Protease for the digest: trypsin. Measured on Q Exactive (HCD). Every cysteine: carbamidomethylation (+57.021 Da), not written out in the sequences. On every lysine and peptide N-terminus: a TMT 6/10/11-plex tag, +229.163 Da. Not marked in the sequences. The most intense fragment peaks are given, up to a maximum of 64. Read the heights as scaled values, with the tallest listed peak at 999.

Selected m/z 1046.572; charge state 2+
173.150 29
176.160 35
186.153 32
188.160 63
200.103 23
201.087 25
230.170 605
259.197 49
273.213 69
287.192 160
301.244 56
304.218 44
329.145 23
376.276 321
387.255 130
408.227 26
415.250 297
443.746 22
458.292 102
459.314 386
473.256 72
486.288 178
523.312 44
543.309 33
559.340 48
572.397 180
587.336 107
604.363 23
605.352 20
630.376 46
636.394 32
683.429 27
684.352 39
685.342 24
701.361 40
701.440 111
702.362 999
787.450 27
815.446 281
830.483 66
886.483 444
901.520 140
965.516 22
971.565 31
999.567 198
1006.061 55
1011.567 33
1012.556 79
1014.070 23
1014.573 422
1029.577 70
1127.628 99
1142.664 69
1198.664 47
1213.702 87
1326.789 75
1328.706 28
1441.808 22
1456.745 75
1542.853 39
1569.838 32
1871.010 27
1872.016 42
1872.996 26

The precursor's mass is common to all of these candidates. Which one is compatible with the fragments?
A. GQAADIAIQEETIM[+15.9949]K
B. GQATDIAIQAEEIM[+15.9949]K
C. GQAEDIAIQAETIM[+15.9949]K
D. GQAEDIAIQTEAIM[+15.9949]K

Option B. Matches among the b and y ions: 8 for A, 16 for B, 8 for C and 8 for D.

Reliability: 99%
Assignments:
internal QA: 200.103
internal AE: 201.087
intact tag: 230.170
a1: 259.197
b1: 287.192
internal QAE: 329.145
y1: 376.276
a2: 387.255
b2: 415.250
a3: 458.292
y2-CH4SO: 459.314
b3: 486.288
y2: 523.312
a4: 559.340
y3-CH4SO: 572.397
b4: 587.336
y3: 636.394
b5-H2O: 684.352
b5-NH3: 685.342
y4-CH4SO: 701.440
b5: 702.362
a6: 787.450
b6: 815.446
y5-CH4SO: 830.483
b7: 886.483
y6-CH4SO: 901.520
y6: 965.516
b8: 999.567
p-CH4SO(2+): 1014.573
y7-CH4SO: 1029.577
b9: 1127.628
y8-CH4SO: 1142.664
b10: 1198.664
y9-CH4SO: 1213.702
y10-CH4SO: 1326.789
y11-CH4SO: 1441.808
b12: 1456.745
y12-CH4SO: 1542.853
b13: 1569.838